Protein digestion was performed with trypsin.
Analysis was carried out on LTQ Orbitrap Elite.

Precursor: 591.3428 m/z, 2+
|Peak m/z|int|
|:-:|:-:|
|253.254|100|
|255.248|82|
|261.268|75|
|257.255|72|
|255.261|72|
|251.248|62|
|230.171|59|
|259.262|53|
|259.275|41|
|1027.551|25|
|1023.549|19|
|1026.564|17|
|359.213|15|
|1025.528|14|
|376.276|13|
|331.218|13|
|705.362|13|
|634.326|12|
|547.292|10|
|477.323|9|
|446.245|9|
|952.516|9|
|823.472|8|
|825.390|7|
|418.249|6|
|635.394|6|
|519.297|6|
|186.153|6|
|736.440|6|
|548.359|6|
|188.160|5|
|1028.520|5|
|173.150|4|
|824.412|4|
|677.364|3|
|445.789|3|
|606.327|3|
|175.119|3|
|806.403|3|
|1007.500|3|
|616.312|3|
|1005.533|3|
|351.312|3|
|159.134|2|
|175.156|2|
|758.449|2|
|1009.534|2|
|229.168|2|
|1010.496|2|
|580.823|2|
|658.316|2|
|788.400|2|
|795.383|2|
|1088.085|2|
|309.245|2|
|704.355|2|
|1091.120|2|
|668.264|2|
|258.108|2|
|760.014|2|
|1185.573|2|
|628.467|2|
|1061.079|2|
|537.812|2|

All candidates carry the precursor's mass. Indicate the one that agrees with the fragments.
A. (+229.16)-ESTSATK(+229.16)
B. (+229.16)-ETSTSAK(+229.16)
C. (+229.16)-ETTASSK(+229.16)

Option A: (+229.16)-ESTSATK(+229.16).

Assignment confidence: very strong, 99%
Peaks accounted for: 376.276 is y1, 477.323 is y2, 548.359 is y3, 635.394 is y4, 736.440 is y5, 823.472 is y6, 359.213 is b1, 446.245 is b2, 547.292 is b3, 634.326 is b4, 705.362 is b5, 806.403 is b6, 616.312 is b4-H2O, 788.400 is b6-H2O, 331.218 is a1, 418.249 is a2, 519.297 is a3, 606.327 is a4, 677.364 is a5, 230.171 is intact tag